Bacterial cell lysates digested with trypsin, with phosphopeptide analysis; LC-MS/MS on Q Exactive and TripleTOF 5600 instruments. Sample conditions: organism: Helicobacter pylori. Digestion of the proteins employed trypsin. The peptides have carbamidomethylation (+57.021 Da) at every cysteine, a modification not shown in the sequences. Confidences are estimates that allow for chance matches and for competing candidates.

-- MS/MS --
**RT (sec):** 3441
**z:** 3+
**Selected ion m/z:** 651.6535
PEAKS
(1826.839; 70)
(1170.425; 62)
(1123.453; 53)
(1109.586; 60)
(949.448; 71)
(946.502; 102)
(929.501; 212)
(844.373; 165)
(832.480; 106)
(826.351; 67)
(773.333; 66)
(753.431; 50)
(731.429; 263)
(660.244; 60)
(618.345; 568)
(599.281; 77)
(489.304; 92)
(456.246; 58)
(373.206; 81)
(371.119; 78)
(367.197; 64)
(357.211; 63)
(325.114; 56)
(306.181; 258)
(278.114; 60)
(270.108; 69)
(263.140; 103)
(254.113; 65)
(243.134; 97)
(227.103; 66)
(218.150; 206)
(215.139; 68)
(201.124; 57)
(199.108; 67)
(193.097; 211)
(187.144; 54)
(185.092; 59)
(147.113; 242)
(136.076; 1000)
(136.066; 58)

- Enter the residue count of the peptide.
  Residues: 19.

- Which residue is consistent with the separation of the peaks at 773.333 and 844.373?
  The match is alanine (A): gap 71.040, residue mass 71.037.

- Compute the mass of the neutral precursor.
  Take the m/z, subtract 1.00728, multiply what remains by 3, and you get 1951.939 Da.

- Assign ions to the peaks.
  136.076 Y immonium, 147.113 y1, 185.092 int. PS, 187.144 int. TI-CO, 201.124 y2-NH3, 215.139 int. TI, 218.150 y2, 243.134 int. IE, 278.114 int. YN, 357.211 y7-H2O++, 371.119 b4-H2O, 456.246 int. PSSLA, 489.304 y5, 618.345 y6, 660.244 b7, 731.429 y7, 773.333 b8, 826.351 b9-H2O, 832.480 y8, 844.373 b9, 929.501 y9-NH3, 1109.586 y10

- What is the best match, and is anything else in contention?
  EGSDPSSLAYNTIESAIAK 0.99

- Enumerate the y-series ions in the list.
  y1, y2, y5, y6, y7, y8 and y10.

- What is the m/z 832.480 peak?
  At m/z 832.480 the ion is y8, which denotes the last 8 residues (TIESAIAK), charge 1+.

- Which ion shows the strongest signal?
  The peak at m/z 136.076 belongs to Y immonium, i.e. the immonium ion of tyrosine.

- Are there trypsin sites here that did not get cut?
  Missed sites: 0.